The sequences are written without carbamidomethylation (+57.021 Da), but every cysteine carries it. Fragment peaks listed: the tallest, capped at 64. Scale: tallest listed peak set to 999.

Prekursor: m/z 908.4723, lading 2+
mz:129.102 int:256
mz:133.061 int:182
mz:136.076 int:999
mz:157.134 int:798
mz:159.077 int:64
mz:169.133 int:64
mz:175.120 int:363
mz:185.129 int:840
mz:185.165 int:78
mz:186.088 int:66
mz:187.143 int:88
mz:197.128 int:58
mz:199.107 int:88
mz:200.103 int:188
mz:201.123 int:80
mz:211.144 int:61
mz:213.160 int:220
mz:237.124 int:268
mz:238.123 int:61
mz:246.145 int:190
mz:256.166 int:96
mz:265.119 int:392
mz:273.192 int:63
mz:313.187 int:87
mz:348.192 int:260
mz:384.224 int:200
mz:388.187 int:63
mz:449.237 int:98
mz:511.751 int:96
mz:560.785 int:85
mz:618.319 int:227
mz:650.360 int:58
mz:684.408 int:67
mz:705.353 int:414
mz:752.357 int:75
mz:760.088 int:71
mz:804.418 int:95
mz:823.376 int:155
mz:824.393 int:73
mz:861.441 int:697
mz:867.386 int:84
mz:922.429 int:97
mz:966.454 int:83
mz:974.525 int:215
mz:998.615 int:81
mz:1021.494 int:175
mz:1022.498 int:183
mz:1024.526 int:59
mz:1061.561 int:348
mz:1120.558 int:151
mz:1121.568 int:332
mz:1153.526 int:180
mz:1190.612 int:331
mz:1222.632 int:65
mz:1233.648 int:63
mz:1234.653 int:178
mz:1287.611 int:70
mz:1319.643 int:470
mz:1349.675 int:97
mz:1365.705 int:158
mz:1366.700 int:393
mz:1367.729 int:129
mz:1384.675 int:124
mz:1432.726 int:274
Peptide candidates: {"ALAQLEESLGVSGSEAVR": "99%"}
Mods: none
Elemental formula: C76H130N22O29
Monoisotopic mass: 1814.9374 Da
Mass error: -4.1 ppm
Explained intensity: 42%
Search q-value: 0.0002
Protein match: acyl-CoA oxidase (MXAN_6432, Q1CYG7)
Observed mass: 1814.930 Da
Annotated peaks: a2 (157.134) | y1 (175.120) | b2 (185.129) | int(AQ) (200.103) | int(SL) (201.123) | b3 (256.166) | int(LAQ) (313.187) | b4 (384.224) | y6 (618.319) | y7 (705.353) | y8 (804.418) | y9 (861.441) | y10 (974.525) | y11 (1061.561) | y13 (1319.643) | y14 (1432.726)

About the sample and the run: Sample species: Myxococcus xanthus DK 1622. Protease for the digest: trypsin. Data acquired on Q Exactive.